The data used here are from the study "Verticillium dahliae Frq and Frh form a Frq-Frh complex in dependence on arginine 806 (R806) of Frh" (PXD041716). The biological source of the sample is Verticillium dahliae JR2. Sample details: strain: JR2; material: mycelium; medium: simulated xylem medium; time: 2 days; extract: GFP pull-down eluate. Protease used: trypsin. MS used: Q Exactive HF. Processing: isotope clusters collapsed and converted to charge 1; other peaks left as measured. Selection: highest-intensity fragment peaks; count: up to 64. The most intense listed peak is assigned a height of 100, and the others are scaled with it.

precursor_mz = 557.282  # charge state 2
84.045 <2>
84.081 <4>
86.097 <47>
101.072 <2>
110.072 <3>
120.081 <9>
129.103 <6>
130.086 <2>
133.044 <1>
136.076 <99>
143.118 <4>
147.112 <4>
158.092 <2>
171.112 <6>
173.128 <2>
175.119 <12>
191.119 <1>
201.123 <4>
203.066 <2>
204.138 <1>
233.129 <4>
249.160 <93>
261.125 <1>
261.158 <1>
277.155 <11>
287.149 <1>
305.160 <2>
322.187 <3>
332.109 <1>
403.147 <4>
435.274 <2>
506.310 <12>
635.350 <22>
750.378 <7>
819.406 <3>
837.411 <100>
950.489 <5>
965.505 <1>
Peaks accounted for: 175.119 = y1, 322.187 = y2, 435.274 = y3, 506.310 = y4, 635.350 = y5, 750.378 = y6, 837.411 = y7, 950.489 = y8, 277.155 = b2, 158.092 = y1-NH3, 305.160 = y2-NH3, 819.406 = y7-H2O, 249.160 = a2, 173.128 = IS-CO internal, 201.123 = IS internal, 203.066 = SD internal, 261.158 = LF internal, 332.109 = SDE internal, 403.147 = SDEA internal, 84.045 = immonium E-H2O, 86.097 = immonium L/I, 120.081 = immonium F, 136.076 = immonium Y
Candidate sequences:
  YISDEALFR - 99%
Formula: C51H76N12O16; Theoretical neutral mass: 1112.5502 Da; Share of listed intensity explained: 91%; Measured neutral mass: 1112.549 Da; Residues whose order the peaks leave open: none